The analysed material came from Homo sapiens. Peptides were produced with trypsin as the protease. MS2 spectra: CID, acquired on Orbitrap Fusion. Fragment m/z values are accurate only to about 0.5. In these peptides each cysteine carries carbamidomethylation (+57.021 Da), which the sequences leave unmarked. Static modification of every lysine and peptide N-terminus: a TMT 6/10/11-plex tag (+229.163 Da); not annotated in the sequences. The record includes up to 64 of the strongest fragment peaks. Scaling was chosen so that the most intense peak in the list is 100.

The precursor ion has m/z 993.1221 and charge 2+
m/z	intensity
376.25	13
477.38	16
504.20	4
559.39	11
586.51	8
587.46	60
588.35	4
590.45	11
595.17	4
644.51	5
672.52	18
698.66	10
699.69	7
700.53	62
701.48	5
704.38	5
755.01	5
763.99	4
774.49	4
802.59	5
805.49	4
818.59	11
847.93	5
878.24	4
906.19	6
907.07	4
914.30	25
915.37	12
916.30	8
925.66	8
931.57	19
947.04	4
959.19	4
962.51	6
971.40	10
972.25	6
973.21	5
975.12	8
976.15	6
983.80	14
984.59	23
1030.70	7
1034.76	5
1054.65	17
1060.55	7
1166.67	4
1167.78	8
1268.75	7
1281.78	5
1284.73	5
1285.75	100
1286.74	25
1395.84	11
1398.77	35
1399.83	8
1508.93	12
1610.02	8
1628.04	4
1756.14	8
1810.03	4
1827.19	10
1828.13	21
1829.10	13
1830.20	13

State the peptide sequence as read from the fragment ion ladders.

Neutral precursor mass: 1984.230 Da, from m/z 993.1221 at charge 2+.

y series | from C-terminus | start H2O + H+ (19.018):
y1 376.25: +357.23 = K(+229.16)
y2 477.38: +101.13 = T
y3 590.45: +113.07 = L/I
y4 704.38: +113.93 = N
y5 818.59: +114.21 = N
y6 931.57: +112.98 = L/I
y7 1060.55: +128.98 = E
y9 1285.75: +225.20 = a gap that fits P + Q (order open)
y10 1398.77: +113.02 = L/I
From the final y ion to the full peptide (MH+): 586.47 = K(+229.16) with the terminal +229.16

The b ions, taken from the N-terminus, build up from a proton (1.007):
b1 587.46: +586.45 = K(+229.16) with the terminal +229.16
b2 700.53: +113.07 = L/I
b4 925.66: +225.13 = a gap that fits P + Q (order open)
b5 1054.65: +128.99 = E
b6 1167.78: +113.13 = L/I
b7 1281.78: +114.00 = N
b8 1395.84: +114.06 = N
b9 1508.93: +113.09 = L/I
b10 1610.02: +101.09 = T
MH+ less water exceeds the last b ion by 357.21, corresponding to K(+229.16)

These singly charged ions give only part of the sequence: KL[225.13]ELNNLTK. L stands for leucine or isoleucine, which have the same mass.

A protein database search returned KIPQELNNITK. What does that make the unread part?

225.13: PQ, 225.111 by calculation
Total: 1984.229 Da calculated, 1984.230 Da from the precursor.

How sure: very strong, 99%
What each peak is:
y1	376.25
y2	477.38
a1	559.39
b1	587.46
b1 isotope	588.35
y3	590.45
a2	672.52
b8++	698.66
b2	700.53
b2 isotope	701.48
y4	704.38
b9++	755.01
b10++	805.49
y5	818.59
b4	925.66
y6	931.57
b5	1054.65
y7	1060.55
b6	1167.78
y9-NH3	1268.75
b7	1281.78
y9	1285.75
y9 isotope	1286.74
b8	1395.84
y10	1398.77
y10 isotope	1399.83
b9	1508.93
b10	1610.02